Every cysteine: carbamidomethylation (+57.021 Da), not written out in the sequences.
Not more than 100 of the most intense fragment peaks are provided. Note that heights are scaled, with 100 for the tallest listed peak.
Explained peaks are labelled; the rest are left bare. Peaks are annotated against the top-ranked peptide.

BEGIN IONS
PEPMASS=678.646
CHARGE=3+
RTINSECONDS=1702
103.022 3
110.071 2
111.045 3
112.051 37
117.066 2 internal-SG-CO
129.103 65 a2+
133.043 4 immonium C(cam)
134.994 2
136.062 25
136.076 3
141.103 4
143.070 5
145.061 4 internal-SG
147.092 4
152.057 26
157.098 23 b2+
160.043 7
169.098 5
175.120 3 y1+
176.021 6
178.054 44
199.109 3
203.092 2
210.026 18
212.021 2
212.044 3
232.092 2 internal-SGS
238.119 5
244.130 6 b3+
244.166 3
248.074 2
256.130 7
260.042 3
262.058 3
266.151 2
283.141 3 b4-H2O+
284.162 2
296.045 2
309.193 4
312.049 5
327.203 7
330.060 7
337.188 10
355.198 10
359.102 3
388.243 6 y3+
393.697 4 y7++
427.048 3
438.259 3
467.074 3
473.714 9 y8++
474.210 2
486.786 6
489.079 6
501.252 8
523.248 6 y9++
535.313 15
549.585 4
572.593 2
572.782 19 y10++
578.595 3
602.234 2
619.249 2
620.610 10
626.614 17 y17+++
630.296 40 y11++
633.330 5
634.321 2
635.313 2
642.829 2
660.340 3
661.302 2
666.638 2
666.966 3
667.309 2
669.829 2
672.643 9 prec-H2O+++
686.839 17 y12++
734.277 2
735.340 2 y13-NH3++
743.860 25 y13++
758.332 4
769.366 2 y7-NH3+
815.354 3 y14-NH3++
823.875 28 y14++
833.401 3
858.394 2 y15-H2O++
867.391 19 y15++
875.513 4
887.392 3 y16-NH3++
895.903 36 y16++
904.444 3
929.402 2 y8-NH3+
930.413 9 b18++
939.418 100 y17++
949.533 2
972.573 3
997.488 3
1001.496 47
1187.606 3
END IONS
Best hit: GVSGSCNIDVVCPEGDGRR
Confidence in the match: 99%
Could also be: none found
Modified residues: only the fixed ones
Chemical formula: C79H132N28O31S2
Calculated mass: 2032.9055 Da
Explained intensity: 51%
Bonds covered: 13 of 18
Protein: Protease 1 (P15636)
Position in protein: 206-224
Protein's organism: Achromobacter lyticus
Neutral mass: 2032.916 Da
Residues whose order the peaks leave open: G1-V2, P13-D16, G17-R18

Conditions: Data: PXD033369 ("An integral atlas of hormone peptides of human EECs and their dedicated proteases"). Species sampled: Homo sapiens. Sample conditions: genotype: PCSK2 knockout. The proteins underwent trypsin digestion. The mass spectrometer used for acquisition was Orbitrap Exploris 480.